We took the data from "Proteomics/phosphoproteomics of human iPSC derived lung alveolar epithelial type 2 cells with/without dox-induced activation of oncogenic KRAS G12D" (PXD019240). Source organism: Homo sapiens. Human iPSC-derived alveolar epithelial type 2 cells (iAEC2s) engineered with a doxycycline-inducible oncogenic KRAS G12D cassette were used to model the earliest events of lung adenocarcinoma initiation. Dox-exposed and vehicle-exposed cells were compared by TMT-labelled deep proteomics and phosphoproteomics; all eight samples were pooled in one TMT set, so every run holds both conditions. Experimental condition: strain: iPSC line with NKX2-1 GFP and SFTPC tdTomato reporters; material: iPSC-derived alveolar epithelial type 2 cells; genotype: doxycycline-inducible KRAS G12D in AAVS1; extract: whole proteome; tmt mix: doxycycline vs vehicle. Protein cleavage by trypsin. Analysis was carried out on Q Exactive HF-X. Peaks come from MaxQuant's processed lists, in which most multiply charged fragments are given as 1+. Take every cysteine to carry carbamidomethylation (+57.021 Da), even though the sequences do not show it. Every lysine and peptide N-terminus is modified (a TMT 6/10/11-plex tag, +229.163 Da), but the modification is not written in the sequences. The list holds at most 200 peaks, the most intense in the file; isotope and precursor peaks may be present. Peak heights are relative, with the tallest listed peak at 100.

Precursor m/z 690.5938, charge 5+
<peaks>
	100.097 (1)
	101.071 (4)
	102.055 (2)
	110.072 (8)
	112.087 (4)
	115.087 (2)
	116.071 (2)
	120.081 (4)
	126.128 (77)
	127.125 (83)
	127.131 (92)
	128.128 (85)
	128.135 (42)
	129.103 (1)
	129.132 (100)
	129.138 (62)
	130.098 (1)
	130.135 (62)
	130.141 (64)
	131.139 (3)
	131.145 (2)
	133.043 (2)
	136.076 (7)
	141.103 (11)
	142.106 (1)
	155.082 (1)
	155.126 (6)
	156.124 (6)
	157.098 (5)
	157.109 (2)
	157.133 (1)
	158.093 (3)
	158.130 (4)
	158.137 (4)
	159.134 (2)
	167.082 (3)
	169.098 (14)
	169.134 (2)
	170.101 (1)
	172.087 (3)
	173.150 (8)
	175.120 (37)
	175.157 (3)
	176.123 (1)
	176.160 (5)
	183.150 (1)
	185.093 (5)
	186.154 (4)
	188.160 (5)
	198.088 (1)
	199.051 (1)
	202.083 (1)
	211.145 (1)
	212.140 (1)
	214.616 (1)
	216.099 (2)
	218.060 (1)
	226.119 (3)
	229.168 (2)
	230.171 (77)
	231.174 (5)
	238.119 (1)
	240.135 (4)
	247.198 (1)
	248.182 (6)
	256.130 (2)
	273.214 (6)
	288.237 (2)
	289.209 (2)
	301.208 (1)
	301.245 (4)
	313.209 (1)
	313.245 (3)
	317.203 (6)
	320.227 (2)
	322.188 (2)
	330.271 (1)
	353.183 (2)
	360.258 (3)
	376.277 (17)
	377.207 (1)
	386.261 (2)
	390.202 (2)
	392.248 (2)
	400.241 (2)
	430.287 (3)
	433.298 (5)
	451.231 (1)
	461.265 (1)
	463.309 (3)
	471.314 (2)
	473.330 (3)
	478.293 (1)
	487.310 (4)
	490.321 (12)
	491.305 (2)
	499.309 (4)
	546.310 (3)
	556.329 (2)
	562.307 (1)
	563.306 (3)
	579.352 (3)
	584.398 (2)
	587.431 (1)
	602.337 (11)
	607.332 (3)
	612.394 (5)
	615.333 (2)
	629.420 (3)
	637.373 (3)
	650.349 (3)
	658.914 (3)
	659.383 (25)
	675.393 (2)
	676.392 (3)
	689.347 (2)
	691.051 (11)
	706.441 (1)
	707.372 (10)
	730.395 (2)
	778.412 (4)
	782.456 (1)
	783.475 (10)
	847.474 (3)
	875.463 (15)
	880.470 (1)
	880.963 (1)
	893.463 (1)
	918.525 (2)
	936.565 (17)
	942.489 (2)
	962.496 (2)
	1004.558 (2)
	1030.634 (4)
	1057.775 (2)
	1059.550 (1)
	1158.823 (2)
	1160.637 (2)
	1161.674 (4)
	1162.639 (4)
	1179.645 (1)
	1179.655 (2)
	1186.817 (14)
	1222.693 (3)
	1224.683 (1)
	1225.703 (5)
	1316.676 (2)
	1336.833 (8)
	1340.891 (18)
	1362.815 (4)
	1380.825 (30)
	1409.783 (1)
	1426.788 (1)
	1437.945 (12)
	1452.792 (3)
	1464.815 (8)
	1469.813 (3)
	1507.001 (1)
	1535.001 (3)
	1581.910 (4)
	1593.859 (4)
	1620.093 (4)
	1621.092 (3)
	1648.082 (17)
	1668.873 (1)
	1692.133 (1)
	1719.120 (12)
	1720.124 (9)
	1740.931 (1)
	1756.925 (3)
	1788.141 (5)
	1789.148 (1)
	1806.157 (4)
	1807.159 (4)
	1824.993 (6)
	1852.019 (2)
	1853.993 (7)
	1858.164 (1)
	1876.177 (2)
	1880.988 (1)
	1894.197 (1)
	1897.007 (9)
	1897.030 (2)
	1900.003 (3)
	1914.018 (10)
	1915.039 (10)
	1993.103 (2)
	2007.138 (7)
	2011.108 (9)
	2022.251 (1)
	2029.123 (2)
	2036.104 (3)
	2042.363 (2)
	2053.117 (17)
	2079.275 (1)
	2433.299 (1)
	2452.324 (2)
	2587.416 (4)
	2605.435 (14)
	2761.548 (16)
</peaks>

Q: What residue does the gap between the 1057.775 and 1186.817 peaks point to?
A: The gap amounts to 129.042; the matching residue is glutamate (E) at residue mass 129.043.

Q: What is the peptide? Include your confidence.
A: KLKEPGPPLASSQGGSPAPSPAGCGGK 99%

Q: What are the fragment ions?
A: {"129.132": "tag reporter", "127.131": "tag reporter", "128.128": "tag reporter", "127.125": "tag reporter", "126.128": "tag reporter", "230.171": "tag ion", "130.141": "tag reporter", "130.135": "tag reporter", "129.138": "tag reporter", "128.135": "tag reporter", "1340.891": "b6", "376.277": "y1", "1648.082": "b9", "875.463": "y7", "1186.817": "b4", "490.321": "y3", "1437.945": "b7", "1719.120": "b10", "707.372": "y5", "1720.124": "b10 iso1", "231.174": "tag ion iso1", "1788.141": "b11-H2O", "433.298": "y2", "778.412": "y6", "101.071": "imm(Q)", "1030.634": "b14-H2O++", "1620.093": "a9", "1806.157": "b11", "1807.159": "b11 iso1", "1535.001": "b8", "226.119": "internal PAG", "650.349": "y4", "1621.092": "a9 iso1", "131.139": "tag reporter", "131.145": "tag reporter", "133.043": "imm(C(cam))", "962.496": "y8", "102.055": "imm(E)", "353.183": "internal SPAP", "1158.823": "a4", "1057.775": "b3", "256.130": "internal SPA", "1059.550": "y9", "587.431": "b1", "1507.001": "a8", "202.083": "internal GGS", "1789.148": "b11-H2O iso1", "238.119": "internal SPA-H2O"}

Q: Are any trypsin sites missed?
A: 2 altogether: after K1 and K3.

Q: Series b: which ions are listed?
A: b1, b3, b4, b6, b7, b8, b9, b10 and b11.